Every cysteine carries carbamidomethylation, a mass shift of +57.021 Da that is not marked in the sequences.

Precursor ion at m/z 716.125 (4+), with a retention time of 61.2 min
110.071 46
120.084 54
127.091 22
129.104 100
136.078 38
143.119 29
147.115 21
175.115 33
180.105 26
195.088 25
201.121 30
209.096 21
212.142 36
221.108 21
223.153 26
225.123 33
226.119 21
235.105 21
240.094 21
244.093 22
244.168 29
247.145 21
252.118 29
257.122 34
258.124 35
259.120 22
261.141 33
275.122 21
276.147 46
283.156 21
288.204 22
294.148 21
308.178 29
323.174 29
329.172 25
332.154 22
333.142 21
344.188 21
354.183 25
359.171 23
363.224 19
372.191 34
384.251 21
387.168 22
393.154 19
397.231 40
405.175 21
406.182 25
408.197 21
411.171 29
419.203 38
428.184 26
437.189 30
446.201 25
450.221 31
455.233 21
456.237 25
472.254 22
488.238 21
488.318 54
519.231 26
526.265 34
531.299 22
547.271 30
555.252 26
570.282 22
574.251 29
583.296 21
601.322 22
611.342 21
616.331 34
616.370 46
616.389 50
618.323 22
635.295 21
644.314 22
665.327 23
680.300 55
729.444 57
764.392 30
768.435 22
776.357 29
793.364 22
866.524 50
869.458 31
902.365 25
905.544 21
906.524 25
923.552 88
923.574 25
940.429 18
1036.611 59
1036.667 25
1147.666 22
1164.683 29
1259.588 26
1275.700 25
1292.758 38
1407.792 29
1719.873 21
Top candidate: M[+15.9949]KEQFLM[+15.9949]AISDKDQQLGHLQSLLR
P(correct): 99%
Alternatives: none in contention
Modified residues: oxidation on M1 and oxidation on M7; Explained intensity: 27%; Bonds covered: 14 of 23; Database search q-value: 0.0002; Protein match: Golgb1 protein (Golgb1, B2RWW2); Protein positions: 2946-2969; Organism: Mus musculus; Observed mass: 2860.471 Da; Stretches of unproven order: M1-E3, Q4-F5, L6-M7, A8-I9, S10-D11, H18-L19, S21-L22, L23-R24
Ions assigned: 288.204 [y2]; 488.318 [y4]; 616.370 [y5]; 866.524 [y7]; 923.552 [y8]; 1036.611 [y9]; 1164.683 [y10]; 1292.758 [y11]; 1407.792 [y12]; 768.435 [y13++]; 869.458 [y15++]; 405.175 [b3]; 680.300 [b5]; 940.429 [b7]; 905.544 [y8-H2O]; 906.524 [y8-NH3]; 1147.666 [y10-NH3]; 1275.700 [y11-NH3]; 258.124 [b2-H2O]; 387.168 [b3-H2O]; 776.357 [b6-NH3]; 408.197 [int FLM[+15.9949]]; 110.071 [H immonium]

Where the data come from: Sample source (organism): Mus musculus. The digesting enzyme was trypsin. For these measurements the instrument was TripleTOF 5600.